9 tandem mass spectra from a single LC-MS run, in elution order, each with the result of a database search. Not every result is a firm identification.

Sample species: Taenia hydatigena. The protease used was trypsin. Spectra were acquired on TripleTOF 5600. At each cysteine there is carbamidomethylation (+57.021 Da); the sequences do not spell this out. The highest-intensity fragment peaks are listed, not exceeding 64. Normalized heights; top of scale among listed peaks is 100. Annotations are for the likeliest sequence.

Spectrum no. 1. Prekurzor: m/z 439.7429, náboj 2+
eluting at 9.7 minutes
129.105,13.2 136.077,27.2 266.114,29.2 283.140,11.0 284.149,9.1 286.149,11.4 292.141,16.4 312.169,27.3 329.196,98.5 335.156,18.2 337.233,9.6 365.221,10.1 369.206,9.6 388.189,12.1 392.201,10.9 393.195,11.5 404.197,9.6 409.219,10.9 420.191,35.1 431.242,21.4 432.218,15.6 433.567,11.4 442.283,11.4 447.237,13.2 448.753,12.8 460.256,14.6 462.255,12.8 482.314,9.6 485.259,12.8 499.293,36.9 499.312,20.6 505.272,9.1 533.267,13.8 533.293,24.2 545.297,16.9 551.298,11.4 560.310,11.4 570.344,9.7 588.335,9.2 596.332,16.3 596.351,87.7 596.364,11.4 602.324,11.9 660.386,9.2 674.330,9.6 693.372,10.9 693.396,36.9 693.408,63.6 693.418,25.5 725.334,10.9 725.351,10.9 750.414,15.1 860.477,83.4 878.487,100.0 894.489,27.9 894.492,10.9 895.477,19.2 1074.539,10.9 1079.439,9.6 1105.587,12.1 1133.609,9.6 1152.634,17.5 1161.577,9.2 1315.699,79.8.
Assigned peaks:
- 266.114: b3-17
- 283.140: b3
- 312.169: y3-17
- 329.196: y3
- 420.191: b5-17
- 442.283: y4
- 499.293: y5
- 533.267: b6-17
- 596.351: y6
- 693.408: y7
- 750.414: y8
- 878.487: precursor
Top hit: QGPPGIPGR, probability 95%

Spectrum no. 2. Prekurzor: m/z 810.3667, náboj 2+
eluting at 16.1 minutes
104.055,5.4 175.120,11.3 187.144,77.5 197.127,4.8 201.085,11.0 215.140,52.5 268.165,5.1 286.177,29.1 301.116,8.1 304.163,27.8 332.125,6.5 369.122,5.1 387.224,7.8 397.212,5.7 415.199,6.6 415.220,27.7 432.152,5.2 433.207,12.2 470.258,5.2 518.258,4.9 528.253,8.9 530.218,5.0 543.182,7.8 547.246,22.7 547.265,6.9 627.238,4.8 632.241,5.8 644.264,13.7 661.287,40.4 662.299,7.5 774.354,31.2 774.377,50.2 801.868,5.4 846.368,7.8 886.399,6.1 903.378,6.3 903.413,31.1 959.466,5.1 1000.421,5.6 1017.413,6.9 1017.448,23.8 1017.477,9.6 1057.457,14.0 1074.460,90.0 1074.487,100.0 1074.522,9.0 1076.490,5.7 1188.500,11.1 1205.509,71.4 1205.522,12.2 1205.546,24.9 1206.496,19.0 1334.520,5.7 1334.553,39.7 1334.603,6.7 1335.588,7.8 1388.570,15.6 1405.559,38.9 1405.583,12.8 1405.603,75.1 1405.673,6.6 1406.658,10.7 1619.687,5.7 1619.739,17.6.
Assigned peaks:
- 104.055: M immonium
- 175.120: y1
- 187.144: a2
- 197.127: b2-18
- 215.140: b2
- 268.165: b3-18
- 286.177: b3
- 301.116: internal GNE
- 304.163: y2
- 332.125: internal AEM
- 387.224: a4
- 397.212: b4-18
- 415.199: y3-18
- 415.220: b4
- 433.207: y3
- 528.253: b5-18
- 530.218: y4-17
- 547.246: y4
- 644.264: y5-17
- 661.287: y5
- 774.377: y6
- 801.868: precursor-17^2+
- 846.368: b8
- 886.399: y7-17
- 903.413: y7
- 959.466: b9
- 1000.421: y8-17
- 1017.448: y8
- 1057.457: y9-17
- 1074.487: y9
- 1188.500: y10-17
- 1205.522: y10
- 1334.553: y11
- 1388.570: y12-17
- 1405.603: y12
- 1619.739: precursor
Top hit: TIAEMGNELNNEER, probability 99%

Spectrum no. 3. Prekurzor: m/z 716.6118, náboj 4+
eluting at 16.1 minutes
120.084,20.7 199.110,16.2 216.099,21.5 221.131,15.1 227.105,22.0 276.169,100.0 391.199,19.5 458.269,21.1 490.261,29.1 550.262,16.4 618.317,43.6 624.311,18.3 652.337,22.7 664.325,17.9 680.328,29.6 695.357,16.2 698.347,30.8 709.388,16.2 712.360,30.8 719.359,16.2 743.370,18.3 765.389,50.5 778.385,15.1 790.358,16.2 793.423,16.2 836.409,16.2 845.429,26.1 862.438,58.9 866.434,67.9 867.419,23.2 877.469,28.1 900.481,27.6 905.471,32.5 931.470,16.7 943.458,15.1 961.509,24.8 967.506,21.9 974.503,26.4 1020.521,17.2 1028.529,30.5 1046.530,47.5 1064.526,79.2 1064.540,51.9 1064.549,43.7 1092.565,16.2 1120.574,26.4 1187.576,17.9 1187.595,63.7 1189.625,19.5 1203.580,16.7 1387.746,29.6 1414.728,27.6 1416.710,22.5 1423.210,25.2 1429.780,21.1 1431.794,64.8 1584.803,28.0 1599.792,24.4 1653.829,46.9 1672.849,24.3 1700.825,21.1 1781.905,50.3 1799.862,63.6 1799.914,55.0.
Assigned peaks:
- 216.099: internal SQ
- 276.169: y2
- 391.199: y3
- 490.261: y4
- 618.317: y5
- 624.311: internal PSRPEG
- 652.337: a7
- 680.328: b7
- 712.360: precursor-17^4+
- 765.389: y6
- 866.434: y7
- 1020.521: b10
- 1046.530: y9-18
- 1064.540: y9
- 1092.565: y20^2+
- 1187.595: b23^2+
- 1416.710: b14
- 1584.803: b16
- 1599.792: y15-18
- 1653.829: b17-18
- 1781.905: b18-18
- 1799.914: b18
Top hit: VTGEGVHPSRPEGLPASQPTTFQVDTR, probability 90%

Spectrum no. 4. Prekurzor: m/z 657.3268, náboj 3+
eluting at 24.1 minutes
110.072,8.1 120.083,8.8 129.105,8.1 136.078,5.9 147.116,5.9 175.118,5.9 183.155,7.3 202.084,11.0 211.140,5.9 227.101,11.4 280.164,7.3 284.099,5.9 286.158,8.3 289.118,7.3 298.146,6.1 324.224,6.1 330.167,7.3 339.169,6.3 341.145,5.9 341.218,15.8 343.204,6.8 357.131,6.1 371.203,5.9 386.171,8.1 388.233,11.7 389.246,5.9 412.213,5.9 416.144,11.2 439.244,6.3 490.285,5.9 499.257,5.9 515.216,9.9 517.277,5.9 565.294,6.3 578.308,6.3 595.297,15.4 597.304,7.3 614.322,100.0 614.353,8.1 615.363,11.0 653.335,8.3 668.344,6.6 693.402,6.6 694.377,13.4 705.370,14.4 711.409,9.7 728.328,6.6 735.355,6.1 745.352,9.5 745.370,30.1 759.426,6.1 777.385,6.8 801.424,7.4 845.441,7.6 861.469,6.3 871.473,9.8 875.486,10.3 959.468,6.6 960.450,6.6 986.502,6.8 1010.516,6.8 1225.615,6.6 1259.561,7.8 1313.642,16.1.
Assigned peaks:
- 175.118: y1
- 202.084: b2
- 289.118: b3
- 371.203: y3-17
- 386.171: b4
- 388.233: y3
- 416.144: internal DGQD
- 499.257: b5
- 517.277: y4
- 597.304: y5-17
- 614.322: y5
- 693.402: b7-18
- 694.377: b7-17
- 711.409: b7
- 745.370: y6
- 959.468: y8
- 1225.615: b12
- 1259.561: y11
Top hit: SNSPILVDGQDVMPEVNR, probability 99%

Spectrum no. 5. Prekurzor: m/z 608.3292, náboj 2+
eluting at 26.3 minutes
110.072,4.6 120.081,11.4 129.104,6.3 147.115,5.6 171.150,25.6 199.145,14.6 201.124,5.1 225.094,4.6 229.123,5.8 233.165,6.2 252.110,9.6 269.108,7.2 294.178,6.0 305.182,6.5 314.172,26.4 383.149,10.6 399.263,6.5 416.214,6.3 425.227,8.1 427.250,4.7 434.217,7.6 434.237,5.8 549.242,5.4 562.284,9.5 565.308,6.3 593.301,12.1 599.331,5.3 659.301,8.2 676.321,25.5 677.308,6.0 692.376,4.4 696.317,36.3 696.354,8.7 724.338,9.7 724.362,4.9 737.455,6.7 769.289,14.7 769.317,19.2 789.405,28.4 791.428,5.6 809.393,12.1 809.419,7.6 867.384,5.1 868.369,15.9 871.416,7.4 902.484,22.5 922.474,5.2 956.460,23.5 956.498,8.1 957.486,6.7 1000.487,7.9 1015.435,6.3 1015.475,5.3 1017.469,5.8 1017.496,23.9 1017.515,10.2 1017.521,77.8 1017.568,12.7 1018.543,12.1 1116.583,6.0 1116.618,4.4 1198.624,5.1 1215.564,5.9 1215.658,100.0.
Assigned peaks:
- 110.072: H immonium
- 120.081: F immonium
- 147.115: y1
- 171.150: a2
- 199.145: b2
- 294.178: y2
- 314.172: b3
- 383.149: internal NHM
- 425.227: y3
- 427.250: b4
- 562.284: y4
- 599.331: precursor-18^2+
- 659.301: y5-17
- 676.321: y5
- 789.405: y6
- 791.428: b7
- 902.484: y7
- 922.474: b8
- 1000.487: y8-17
- 1017.521: y8
- 1116.583: y9
- 1215.658: precursor
Top hit: VVDLINHMFK, probability 99%

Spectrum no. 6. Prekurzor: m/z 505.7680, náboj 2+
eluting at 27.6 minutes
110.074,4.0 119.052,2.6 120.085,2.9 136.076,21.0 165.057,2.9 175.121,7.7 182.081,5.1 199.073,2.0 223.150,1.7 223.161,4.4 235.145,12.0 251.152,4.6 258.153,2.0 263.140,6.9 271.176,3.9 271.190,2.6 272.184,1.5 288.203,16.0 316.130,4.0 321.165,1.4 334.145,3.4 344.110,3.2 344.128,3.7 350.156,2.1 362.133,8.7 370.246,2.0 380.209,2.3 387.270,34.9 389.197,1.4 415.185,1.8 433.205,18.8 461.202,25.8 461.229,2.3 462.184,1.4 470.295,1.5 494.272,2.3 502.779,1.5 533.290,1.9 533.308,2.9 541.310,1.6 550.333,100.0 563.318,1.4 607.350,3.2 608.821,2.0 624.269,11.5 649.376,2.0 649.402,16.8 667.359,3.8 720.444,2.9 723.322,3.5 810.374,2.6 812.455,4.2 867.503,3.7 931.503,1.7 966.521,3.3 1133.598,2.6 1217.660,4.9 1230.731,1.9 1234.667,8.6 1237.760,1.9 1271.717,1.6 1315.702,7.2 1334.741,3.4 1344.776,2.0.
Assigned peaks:
- 136.076: Y immonium
- 175.121: y1
- 199.073: b2
- 235.145: internal YV-28
- 263.140: internal YV
- 271.176: y2-17
- 288.203: y2
- 334.145: a3
- 344.128: b3-18
- 362.133: b3
- 370.246: y3-17
- 387.270: y3
- 433.205: a4
- 461.202: b4
- 533.308: y4-17
- 550.333: y4
- 624.269: b5
- 649.402: y5
- 723.322: b6
- 812.455: y6
Top hit: [-17.0265]-QSYVYVLR, probability 99%

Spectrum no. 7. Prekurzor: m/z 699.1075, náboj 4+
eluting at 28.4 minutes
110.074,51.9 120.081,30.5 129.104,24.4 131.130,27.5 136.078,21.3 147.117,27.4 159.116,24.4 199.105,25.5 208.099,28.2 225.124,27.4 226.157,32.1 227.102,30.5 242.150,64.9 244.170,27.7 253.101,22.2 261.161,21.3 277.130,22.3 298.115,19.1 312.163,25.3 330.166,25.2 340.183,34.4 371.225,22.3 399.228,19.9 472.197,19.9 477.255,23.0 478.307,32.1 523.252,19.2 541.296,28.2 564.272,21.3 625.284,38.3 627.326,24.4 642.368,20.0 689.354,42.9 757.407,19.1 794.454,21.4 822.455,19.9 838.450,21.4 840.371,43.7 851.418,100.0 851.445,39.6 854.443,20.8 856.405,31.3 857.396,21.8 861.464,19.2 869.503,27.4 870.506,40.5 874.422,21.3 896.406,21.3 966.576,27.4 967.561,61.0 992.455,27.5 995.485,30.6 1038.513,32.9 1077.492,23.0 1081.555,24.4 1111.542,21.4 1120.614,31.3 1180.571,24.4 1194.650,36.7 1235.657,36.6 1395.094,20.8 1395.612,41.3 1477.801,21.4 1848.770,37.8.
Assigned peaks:
- 110.074: H immonium
- 120.081: F immonium
- 225.124: b2-17
- 242.150: b2
- 340.183: internal PEL
- 478.307: y4
- 564.272: internal PELHS
- 851.418: y24^3+
- 857.396: b16-17^2+
- 1038.513: y20^2+
- 1120.614: y11
- 1235.657: y12
Top hit: LQPELHSDDVVTSHDGSTNGLIAFIK, probability 60%

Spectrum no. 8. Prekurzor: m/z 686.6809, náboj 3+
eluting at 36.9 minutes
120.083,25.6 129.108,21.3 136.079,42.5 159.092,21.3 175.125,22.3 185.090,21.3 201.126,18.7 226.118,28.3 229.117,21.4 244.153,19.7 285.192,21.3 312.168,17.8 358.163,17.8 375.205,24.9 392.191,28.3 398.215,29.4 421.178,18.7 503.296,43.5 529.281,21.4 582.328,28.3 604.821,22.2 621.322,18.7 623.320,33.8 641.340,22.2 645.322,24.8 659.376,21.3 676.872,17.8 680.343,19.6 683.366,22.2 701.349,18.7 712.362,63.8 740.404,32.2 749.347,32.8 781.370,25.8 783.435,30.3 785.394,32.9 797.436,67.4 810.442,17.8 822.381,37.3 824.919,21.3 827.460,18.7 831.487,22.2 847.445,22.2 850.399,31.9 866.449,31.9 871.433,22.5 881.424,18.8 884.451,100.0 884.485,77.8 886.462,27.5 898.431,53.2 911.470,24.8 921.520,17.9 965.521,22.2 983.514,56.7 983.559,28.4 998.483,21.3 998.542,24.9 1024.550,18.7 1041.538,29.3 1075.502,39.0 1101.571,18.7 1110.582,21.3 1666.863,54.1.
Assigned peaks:
- 120.083: F immonium
- 136.079: Y immonium
- 201.126: a2
- 229.117: b2
- 582.328: y4
- 604.821: y11^2+
- 740.404: y6
- 749.347: b6
- 785.394: y14^2+
- 797.436: y7
- 824.919: y15-18^2+
- 850.399: b7
- 866.449: y8-18
- 884.451: y8
- 965.521: y9-18
- 983.514: y9
- 1075.502: b9
- 1666.863: y15
Top hit: LDYPPYTPQVSGGTLFFR, probability 99%

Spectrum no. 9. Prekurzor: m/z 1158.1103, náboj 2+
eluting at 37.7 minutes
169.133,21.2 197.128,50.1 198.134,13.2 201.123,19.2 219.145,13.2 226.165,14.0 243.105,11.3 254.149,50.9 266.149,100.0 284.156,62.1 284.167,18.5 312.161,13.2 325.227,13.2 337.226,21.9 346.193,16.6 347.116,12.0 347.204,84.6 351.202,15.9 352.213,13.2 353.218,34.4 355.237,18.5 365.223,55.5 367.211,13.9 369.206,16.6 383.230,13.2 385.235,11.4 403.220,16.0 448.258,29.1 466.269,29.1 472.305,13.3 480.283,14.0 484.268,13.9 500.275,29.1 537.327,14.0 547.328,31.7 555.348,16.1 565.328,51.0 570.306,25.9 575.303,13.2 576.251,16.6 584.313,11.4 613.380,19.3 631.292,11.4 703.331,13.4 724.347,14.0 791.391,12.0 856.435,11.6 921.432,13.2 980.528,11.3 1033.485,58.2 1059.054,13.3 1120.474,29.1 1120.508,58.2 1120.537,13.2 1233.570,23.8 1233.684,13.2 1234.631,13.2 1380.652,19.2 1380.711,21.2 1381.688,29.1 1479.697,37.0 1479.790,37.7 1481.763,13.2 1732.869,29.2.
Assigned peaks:
- 201.123: b2
- 254.149: internal VPG
- 347.204: y3
- 353.218: internal VPGV
- 466.269: b5-18
- 484.268: b5
- 565.328: b6-18
- 575.303: y5
- 791.391: y7
- 1033.485: y10
- 1120.537: y11
- 1380.652: y13
- 1732.869: y17
Top hit: TVPVSVPGVVFLSGGQSELDATR, probability 90%